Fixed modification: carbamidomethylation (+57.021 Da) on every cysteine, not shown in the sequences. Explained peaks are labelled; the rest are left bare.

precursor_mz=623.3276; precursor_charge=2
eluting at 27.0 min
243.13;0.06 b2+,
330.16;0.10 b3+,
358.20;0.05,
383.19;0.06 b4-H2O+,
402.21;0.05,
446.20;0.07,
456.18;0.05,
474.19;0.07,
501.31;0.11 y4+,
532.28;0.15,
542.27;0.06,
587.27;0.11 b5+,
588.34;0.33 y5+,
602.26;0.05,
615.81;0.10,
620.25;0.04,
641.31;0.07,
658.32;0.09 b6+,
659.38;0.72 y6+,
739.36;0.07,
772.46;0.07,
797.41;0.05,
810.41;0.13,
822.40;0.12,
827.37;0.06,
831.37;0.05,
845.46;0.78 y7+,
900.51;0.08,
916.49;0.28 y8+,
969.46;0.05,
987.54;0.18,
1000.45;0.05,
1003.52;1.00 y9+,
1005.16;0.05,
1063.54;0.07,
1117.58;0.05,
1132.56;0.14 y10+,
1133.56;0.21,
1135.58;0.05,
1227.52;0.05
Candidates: {"IESAWASVVQR": 0.99}
Mods: none; Molecular formula: C55H88N16O17; Intensity explained: 64%; Bonds covered: 7 of 10; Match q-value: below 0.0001; Protein's organism: Periconia digitata

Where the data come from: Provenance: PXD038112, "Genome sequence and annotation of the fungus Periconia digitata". Sampled organism(s): Periconia digitata. Mycelium ground in liquid nitrogen, sequential Tris/NaCl/urea/guanidine extraction, reduction, alkylation, trypsin digestion, C18 cleanup; nanoUHPLC timsTOF Pro PASEF DDA, Aurora C18 column, 57 min gradient. Conditions of this sample: strain: Y3 (CNCM I-4278); material: mycelium. Digestion: trypsin. Spectra were acquired on timsTOF Pro.